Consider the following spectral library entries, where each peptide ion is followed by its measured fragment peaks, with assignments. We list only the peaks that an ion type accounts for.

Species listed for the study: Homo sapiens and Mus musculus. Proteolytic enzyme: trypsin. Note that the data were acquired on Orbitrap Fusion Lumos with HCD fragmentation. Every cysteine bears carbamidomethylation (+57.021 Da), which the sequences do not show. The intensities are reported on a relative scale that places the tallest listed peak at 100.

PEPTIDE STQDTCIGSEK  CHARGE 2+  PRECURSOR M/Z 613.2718
<pre>
{147.113, 11} y_1
{161.092, 25} a_2
{171.076, 27} b_2-H2O
{189.087, 22} b_2
{230.114, 8} int. TQ
{244.093, 14} int. QD
{299.136, 15} b_3-H2O
{345.142, 9} int. TQD
{363.189, 11} y_3
{420.209, 56} y_4
{510.226, 39} y_9-H2O++
{533.293, 32} y_5
{693.323, 31} y_6
{794.372, 59} y_7
{891.383, 15} y_8-H2O
{909.398, 100} y_8
{1020.430, 44} y_9-NH3
{1037.458, 59} y_9
</pre>
Match confidence: secure, 99%